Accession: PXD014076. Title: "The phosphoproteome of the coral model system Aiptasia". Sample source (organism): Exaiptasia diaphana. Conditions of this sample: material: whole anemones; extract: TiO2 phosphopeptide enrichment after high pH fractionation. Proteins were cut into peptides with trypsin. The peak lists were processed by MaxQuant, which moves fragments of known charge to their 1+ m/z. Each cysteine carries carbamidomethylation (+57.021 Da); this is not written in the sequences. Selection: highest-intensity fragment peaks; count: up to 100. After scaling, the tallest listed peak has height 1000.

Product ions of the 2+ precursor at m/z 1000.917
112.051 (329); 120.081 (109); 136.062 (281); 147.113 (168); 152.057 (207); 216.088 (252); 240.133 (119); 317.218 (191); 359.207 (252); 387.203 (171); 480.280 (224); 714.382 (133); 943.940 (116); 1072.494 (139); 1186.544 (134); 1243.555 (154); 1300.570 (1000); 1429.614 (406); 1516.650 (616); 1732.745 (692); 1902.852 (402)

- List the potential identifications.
  GLS[+79.9663]FSEGGNNDESFYGLK
Chance of being right: 98%
Alternatives: none

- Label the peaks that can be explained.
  {"y1": 147.113, "y3": 317.218, "y4": 480.280, "y6": 714.382, "y9": 1072.494, "y10": 1186.544, "y11": 1243.555, "y12": 1300.570, "y13": 1429.614, "y14": 1516.650, "y16-H3PO4": 1732.745, "b3-H3PO4": 240.133, "b4-H3PO4": 387.203, "immonium F": 120.081}

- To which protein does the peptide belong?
  Uncharacterized protein (A0A913XMC5), residues 204 to 221.

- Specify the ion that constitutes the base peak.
  That's y12 at m/z 1300.570, in other words the last 12 residues (GGNNDESFYGLK), charge 1+.

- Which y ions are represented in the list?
  y1, y3, y4, y6, y9, y10, y11, y12, y13 and y14.